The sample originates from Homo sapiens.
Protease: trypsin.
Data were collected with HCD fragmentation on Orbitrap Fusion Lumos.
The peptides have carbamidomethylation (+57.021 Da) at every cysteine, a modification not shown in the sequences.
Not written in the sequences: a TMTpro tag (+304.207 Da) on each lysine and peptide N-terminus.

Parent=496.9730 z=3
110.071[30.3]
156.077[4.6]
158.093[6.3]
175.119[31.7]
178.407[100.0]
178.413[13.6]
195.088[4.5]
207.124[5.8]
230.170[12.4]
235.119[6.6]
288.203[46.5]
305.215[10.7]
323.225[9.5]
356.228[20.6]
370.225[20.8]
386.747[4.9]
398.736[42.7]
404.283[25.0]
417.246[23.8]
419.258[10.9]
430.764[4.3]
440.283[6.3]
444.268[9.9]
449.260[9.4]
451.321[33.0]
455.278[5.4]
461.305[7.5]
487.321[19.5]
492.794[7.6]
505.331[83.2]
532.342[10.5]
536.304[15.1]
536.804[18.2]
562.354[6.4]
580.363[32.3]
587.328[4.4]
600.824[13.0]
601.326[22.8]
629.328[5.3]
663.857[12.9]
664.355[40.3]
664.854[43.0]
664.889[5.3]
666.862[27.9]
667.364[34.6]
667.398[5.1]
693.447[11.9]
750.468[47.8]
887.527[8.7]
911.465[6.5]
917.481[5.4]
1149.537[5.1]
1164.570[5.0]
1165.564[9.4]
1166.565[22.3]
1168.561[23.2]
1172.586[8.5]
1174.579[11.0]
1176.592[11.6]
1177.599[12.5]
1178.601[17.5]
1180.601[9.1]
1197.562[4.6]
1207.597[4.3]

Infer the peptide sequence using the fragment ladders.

Precursor (3+) at m/z 496.9730: neutral mass 1487.897 Da.

y-ion ladder, read starting at the C-terminus, from H2O plus a proton (19.018):
y1 451.321: +432.303 = K(+304.21)
y2 580.363: +129.042 = E
y3 693.447: +113.084 = L/I
y4 750.468: +57.021 = G
y5 887.527: +137.059 = H
Difference between MH+ and the last y ion: 601.38 = a stretch that the mass alone does not identify

Series: b; read from: N-terminus; start: a proton (1.007):
b1 404.283: +403.276 = V with the terminal +304.21
b2 505.331: +101.048 = T

b 505.331 plus y 887.527 differs from the neutral mass plus two protons by 97.05 = P

It matches VTPHGLEK, which is 1487.896 Da by calculation. The ladders do not distinguish L from I.

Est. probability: 0.99
Assigned peaks:
* 110.07 = imm(H)
* 305.22 = intact tag
* 370.23 = b4^2
* 398.74 = b5^2
* 404.28 = b1
* 444.27 = y5^2
* 451.32 = y1
* 455.28 = b6^2
* 487.32 = b2-H2O
* 492.79 = y6^2
* 505.33 = b2
* 562.35 = y2-H2O
* 580.36 = y2
* 693.45 = y3
* 750.47 = y4
* 887.53 = y5